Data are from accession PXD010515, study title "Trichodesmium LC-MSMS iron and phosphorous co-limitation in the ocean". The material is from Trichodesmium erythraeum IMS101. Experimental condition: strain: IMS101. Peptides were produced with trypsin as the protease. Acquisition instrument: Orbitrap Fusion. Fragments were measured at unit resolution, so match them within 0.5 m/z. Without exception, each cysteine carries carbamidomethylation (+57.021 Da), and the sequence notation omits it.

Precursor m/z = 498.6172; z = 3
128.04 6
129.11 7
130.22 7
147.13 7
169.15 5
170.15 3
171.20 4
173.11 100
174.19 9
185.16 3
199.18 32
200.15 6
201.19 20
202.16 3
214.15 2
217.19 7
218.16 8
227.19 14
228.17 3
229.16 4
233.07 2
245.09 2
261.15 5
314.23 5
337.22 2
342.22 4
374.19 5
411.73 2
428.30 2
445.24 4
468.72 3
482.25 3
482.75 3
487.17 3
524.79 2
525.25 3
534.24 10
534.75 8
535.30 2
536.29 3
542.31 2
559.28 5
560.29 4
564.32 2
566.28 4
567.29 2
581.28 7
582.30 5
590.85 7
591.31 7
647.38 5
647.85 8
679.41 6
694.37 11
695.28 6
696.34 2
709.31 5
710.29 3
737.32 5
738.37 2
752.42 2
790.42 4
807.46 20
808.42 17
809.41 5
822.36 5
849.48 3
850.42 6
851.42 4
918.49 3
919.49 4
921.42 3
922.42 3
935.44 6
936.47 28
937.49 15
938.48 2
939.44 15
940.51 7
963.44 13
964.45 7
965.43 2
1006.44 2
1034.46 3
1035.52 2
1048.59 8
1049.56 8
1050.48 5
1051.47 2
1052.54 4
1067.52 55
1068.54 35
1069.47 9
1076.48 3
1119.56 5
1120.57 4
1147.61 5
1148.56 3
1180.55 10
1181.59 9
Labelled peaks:
- 147.13: y1 +K
- 218.16: y2 +A
- 445.24: y4 +NI
- 559.28: y5 +N
- 936.47: y8 +E[Cation:Na]LI
- 1067.52: y9 +M
- 534.24: y9(2+)
- 1180.55: y10 +I
- 590.85: y10(2+)
- 647.85: y11(2+) +I
- 201.19: b2 +TV
- 709.31: b6
- 822.36: b7 +L
- 935.44: b8 +I
- 1049.56: b9 +N
- 129.11: y1-H2O
- 542.31: y5-NH3
- 173.11: a2
- 710.29: b6 M+1
- 937.49: y8 M+1
- 1068.54: y9 M+1
- 1181.59: y10 M+1
Leading candidate: TVIIMELINNIAK with a sodium ion in place of a proton (+21.982 Da) (unlocalised)
Certainty: 0.90
Also possible: none
Organism: Trichodesmium erythraeum
Neutral mass: 1492.830 Da